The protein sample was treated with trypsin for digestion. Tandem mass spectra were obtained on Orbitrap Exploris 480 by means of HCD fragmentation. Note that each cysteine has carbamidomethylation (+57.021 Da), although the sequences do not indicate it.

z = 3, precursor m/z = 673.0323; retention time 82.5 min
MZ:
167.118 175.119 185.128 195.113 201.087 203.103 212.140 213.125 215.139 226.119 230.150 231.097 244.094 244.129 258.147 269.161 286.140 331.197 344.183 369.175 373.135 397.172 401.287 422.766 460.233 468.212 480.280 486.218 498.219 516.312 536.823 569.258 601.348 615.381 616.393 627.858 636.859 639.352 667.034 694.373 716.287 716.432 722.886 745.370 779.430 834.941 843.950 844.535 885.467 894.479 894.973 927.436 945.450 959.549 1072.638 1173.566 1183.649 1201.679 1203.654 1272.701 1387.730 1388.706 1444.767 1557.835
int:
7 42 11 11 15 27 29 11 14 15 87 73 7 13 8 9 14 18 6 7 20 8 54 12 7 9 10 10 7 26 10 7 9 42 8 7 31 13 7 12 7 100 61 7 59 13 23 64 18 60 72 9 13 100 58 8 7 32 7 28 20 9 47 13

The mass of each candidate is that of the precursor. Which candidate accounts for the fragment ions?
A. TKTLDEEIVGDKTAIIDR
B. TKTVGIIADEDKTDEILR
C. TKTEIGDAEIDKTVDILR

Choice C (TKTEIGDAEIDKTVDILR). Looking at matched b and y ions, we get 6 for A, 6 for B and 29 for C.

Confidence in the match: 99%
Peaks accounted for: 175.12 y1 | 201.09 internal-AE | 203.10 internal-TE-CO | 212.14 b2-H2O | 213.13 b2-NH3 | 230.15 b2 | 231.10 internal-TE | 244.09 internal-GDA | 244.13 internal-DK | 286.14 internal-IGD | 331.20 b3 | 344.18 internal-TEI | 373.14 internal-GDAE | 401.29 y3 | 422.77 y7 2+ | 460.23 b4 | 480.28 y8 2+ | 516.31 y4 | 536.82 y9 2+ | 601.35 y10 2+ | 615.38 y5 | 627.86 y11-H2O 2+ | 636.86 y11 2+ | 639.35 y17 3+ | 667.03 precursor-H2O 3+ | 694.37 y12 2+ | 716.43 y6 | 722.89 y13 2+ | 745.37 b7 | 779.43 y14 2+ | 834.94 y15-H2O 2+ | 843.95 y15 2+ | 844.54 y7 | 885.47 y16-H2O 2+ | 894.48 y16 2+ | 894.97 y16 2+ 13C | 927.44 b9-H2O | 945.45 b9 | 959.55 y8 | 1072.64 y9 | 1173.57 b11 | 1183.65 y10-H2O | 1201.68 y10 | 1272.70 y11 | 1387.73 y12 | 1444.77 y13 | 1557.84 y14